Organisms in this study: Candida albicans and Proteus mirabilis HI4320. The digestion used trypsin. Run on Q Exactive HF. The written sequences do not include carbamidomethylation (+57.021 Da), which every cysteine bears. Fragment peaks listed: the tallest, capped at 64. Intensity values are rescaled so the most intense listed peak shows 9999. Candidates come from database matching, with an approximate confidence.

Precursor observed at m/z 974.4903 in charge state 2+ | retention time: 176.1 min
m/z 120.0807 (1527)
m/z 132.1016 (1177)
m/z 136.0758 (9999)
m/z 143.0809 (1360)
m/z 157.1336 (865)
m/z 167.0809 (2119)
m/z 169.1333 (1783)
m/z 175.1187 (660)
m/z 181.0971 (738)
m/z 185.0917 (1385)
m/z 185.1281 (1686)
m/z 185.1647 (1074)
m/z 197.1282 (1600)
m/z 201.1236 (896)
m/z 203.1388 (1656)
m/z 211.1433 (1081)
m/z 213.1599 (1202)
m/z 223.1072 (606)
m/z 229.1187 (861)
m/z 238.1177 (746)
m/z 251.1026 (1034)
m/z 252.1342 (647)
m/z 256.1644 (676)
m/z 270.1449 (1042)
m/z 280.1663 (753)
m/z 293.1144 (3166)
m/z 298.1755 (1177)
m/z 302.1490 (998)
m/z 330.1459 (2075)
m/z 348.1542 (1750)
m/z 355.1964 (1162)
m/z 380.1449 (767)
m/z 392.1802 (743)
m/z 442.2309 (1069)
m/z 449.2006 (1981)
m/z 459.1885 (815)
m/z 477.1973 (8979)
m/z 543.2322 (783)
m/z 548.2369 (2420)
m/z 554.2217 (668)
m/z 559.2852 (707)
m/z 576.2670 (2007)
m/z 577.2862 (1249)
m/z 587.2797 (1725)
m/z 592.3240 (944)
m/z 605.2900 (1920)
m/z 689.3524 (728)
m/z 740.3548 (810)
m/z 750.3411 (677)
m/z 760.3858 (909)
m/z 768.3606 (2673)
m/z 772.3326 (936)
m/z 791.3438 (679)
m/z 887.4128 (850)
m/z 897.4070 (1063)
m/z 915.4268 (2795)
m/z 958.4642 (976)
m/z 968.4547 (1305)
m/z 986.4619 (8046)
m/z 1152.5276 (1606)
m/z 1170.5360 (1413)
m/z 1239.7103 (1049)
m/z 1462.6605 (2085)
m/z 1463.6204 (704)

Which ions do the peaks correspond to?
132.1016 -> y(1)+ +L, 203.1388 -> y(2)+ +A, 197.1282 -> b(2)+ +PV, 298.1755 -> b(3)+ +T, 355.1964 -> b(4)+ +G, 442.2309 -> b(5)+ +S, 605.2900 -> b(6)+ +Y, 768.3606 -> b(7)+ +Y, 915.4268 -> b(8)+ +F, 986.4619 -> b(9)+ +A, 1170.5360 -> b(11)+ +PS, 1462.6605 -> b(13)+ +YE, 185.1281 -> y(2)-H2O+, 256.1644 -> y(3)-H2O+, 280.1663 -> b(3)-H2O+, 587.2797 -> b(6)-H2O+, 750.3411 -> b(7)-H2O+, 897.4070 -> b(8)-H2O+, 968.4547 -> b(9)-H2O+, 1152.5276 -> b(11)-H2O+, 169.1333 -> a(2)+, 958.4642 -> a(9)+, 143.0809 -> int AA, 167.0809 -> int PS-H2O, 185.0917 -> int PS, 185.1647 -> int VL-CO, 201.1236 -> int VT, 213.1599 -> int VL, 223.1072 -> int SY-CO, 229.1187 -> int EV, 251.1026 -> int SY, 293.1144 -> int YE, 330.1459 -> int PSY-H2O, 348.1542 -> int PSY, 380.1449 -> int SYE, 392.1802 -> int YEV, 477.1973 -> int PSYE, 576.2670 -> int PSYEV, 689.3524 -> int PSYEVL, 120.0807 -> imm F, 136.0758 -> imm Y

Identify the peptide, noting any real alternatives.
PVTGSYYFAPSYEVLAAL
Estimated confidence: 99%

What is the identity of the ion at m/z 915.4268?
Peak m/z 915.4268 -> b(8)+: the first 8 residues (PVTGSYYF), charge 1+.

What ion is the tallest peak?
m/z 136.0758: imm Y, the immonium ion of tyrosine.

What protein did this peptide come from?
Peroxidase (PMI1836, B4EZS4, Proteus mirabilis), residues 281 to 298.